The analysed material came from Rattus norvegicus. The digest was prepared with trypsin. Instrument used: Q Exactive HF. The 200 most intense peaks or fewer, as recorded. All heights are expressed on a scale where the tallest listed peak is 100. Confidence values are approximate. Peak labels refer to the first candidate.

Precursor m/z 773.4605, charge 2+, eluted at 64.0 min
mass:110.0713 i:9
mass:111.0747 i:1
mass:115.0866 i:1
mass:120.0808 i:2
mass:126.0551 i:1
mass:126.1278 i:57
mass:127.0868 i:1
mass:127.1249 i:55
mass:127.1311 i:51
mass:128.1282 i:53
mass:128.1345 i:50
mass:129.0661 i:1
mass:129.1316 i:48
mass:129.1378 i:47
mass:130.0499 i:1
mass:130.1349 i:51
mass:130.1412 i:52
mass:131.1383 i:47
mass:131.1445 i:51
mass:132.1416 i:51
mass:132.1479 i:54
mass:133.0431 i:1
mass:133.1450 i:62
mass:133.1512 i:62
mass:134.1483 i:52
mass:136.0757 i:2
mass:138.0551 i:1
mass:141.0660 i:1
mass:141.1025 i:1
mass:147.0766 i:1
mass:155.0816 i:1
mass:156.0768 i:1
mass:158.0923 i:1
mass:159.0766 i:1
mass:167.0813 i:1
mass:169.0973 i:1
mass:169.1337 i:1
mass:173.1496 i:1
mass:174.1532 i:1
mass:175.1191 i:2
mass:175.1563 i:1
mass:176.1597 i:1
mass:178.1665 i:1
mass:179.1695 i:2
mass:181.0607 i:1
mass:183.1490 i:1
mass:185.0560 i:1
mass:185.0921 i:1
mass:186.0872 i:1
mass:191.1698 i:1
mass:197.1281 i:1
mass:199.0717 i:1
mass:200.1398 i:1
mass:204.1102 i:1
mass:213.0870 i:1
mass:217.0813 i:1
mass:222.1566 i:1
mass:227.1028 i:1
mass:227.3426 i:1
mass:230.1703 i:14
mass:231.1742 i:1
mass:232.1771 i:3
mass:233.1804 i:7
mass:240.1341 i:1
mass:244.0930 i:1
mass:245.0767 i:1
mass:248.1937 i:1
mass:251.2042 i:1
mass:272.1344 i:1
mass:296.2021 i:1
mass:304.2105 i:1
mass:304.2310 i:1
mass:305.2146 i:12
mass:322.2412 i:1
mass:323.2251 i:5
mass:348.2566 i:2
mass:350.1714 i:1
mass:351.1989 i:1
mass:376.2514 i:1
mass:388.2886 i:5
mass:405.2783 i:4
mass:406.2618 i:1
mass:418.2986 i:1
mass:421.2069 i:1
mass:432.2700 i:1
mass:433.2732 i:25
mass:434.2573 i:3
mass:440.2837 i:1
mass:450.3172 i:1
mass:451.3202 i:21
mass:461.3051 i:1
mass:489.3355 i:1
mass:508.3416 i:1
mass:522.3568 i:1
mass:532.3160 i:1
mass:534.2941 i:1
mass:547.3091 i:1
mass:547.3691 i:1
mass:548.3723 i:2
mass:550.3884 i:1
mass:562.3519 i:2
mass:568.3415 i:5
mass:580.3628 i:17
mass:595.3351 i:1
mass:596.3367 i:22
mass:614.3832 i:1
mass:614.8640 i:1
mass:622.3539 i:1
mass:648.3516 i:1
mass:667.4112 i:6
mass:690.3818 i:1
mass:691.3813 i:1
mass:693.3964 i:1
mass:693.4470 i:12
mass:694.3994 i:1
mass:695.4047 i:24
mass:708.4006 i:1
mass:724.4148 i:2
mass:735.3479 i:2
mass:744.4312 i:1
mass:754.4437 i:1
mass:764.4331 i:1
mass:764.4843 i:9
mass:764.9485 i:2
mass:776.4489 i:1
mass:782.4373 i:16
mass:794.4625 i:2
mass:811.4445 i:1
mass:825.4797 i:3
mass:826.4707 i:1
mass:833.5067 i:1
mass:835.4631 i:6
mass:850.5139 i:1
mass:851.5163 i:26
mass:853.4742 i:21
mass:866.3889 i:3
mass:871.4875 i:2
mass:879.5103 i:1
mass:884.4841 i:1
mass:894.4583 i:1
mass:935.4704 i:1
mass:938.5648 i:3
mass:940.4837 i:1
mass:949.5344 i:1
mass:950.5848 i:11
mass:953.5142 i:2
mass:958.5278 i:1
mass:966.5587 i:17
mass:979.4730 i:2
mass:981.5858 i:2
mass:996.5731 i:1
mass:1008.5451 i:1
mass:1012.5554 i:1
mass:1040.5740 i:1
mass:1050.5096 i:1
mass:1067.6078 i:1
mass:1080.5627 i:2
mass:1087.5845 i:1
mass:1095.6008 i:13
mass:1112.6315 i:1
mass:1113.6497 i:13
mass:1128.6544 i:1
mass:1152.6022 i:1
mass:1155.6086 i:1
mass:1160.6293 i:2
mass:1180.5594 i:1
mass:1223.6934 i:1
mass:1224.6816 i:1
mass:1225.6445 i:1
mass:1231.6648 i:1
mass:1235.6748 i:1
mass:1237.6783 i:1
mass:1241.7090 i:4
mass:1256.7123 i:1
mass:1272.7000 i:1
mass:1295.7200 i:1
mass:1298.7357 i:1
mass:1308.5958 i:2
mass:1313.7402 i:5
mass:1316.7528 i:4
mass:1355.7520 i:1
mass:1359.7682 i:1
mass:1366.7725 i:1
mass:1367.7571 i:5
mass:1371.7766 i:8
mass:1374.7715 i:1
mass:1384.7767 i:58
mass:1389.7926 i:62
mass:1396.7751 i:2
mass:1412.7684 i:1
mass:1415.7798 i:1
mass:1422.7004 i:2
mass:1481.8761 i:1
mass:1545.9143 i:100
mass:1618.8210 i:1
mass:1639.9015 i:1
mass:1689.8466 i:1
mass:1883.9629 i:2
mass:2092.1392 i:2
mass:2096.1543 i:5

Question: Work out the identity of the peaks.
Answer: 451.3202 = y1+, 580.3628 = y2+, 693.4470 = y3+, 764.4843 = y4+, 851.5163 = y5+, 950.5848 = y6+, 1113.6497 = y7+, 433.2732 = b1+, 596.3367 = b2+, 695.4047 = b3+, 782.4373 = b4+, 853.4742 = b5+, 966.5587 = b6+, 1095.6008 = b7+, 562.3519 = y2-H2O+, 833.5067 = y5-H2O+, 764.4331 = b4-H2O+, 835.4631 = b5-H2O+, 949.5344 = b6-NH3+, 405.2783 = a1+, 568.3415 = a2+, 667.4112 = a3+, 754.4437 = a4+, 825.4797 = a5+, 938.5648 = a6+, 1067.6078 = a7+, 764.9485 = parent-NH3++, 1545.9143 = parent+, 141.0660 = int. SA-H2O, 159.0766 = int. SA, 350.1714 = int. YVS, 421.2069 = int. YVSA, 136.0757 = Imm-Y, 305.2146 = intact tag, 126.1278 = reporter ion, 127.1249 = reporter ion, 127.1311 = reporter ion, 128.1282 = reporter ion, 128.1345 = reporter ion, 129.1316 = reporter ion, 129.1378 = reporter ion, 130.1349 = reporter ion, 130.1412 = reporter ion, 131.1383 = reporter ion, 131.1445 = reporter ion, 132.1416 = reporter ion, 132.1479 = reporter ion, 133.1450 = reporter ion, 133.1512 = reporter ion, 134.1483 = reporter ion

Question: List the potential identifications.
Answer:
1. [+304.2071]-QYVSAIEK[+304.2071], 99%

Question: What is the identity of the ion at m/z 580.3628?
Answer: That peak, m/z 580.3628, is y2+: the last 2 residues (EK), charge 1+.

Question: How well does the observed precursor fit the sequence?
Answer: The calculated m/z is 773.4602, so the error is +0.3 ppm.

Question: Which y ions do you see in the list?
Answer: y1, y2, y3, y4, y5, y6 and y7.

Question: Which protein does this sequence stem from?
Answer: Coiled-coil domain-containing protein 91 (Ccdc91, Q6AY97), residues 236 to 243; number of other genes with the same peptide: 1.